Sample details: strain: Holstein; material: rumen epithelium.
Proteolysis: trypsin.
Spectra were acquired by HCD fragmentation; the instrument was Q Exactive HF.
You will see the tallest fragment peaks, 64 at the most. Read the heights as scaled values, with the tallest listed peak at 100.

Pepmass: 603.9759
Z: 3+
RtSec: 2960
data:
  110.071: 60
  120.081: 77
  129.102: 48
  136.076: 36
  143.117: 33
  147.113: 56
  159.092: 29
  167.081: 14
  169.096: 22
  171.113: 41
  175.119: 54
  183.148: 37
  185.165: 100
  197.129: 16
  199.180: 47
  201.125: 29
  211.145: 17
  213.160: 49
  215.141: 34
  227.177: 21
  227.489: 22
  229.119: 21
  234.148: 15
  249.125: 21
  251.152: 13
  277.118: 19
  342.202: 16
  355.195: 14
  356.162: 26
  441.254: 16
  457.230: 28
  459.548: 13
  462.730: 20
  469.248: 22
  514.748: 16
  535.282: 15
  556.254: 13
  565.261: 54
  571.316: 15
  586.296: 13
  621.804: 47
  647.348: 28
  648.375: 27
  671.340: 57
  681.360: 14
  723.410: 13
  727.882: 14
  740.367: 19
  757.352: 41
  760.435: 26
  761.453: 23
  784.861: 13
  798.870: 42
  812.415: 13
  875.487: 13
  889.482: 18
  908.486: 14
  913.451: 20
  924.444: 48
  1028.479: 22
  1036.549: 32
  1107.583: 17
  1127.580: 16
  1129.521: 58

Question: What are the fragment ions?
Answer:
110.071	imm H
1129.521	y10
671.340	y12²⁺
147.113	y1
565.261	y10²⁺
129.102	y1-H2O
621.804	y11²⁺
757.352	y6
1036.549	b10-NH3
457.230	y8²⁺
356.162	b3
469.248	b4
1028.479	y9
913.451	y8
514.748	y9²⁺
441.254	a4
727.882	y13²⁺
556.254	y10-H2O²⁺

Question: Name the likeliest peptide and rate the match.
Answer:
#1 (-17.03)-QMLIVITDGVSHDRDK | 99%

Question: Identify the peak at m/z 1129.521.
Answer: m/z 1129.521 is y10: the last 10 residues (TDGVSHDRDK), charge 1+.

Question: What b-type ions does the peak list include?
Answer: b3 and b4.

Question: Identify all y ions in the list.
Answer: y1, y6, y8, y9, y10, y11, y12 and y13.

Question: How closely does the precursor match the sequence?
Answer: theoretical_mz=603.9770; error=-1.8 ppm.